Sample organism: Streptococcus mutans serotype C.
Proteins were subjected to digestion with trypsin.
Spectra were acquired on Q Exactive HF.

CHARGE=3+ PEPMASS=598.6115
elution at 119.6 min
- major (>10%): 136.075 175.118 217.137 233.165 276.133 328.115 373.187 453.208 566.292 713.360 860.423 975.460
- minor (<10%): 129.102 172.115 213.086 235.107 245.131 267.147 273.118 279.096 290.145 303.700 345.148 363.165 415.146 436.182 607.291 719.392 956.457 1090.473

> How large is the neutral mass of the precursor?
It comes to 1792.813 Da, via (m/z − 1.00728) × 3.

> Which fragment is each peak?
566.292: y4, 453.208: y3, 713.360: y5, 175.118: y1, 328.115: internal-PDD, 217.137: a2, 373.187: b3, 860.423: y6, 136.075: immonium Y, 276.133: internal-QF, 975.460: y7, 273.118: y2-NH3, 213.086: internal-PD, 436.182: y3-NH3, 1090.473: y8, 415.146: internal-SPDD, 363.165: internal-QFS, 290.145: y2, 607.291: b5, 245.131: b2, 279.096: internal-YD, 235.107: internal-FS

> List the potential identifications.
MIQFSPDDFFIYDR
Confidence in the match: firm, 99%
Could also be: nothing close

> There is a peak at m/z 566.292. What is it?
The m/z 566.292 peak is y4, meaning the last 4 residues (IYDR), charge 1+.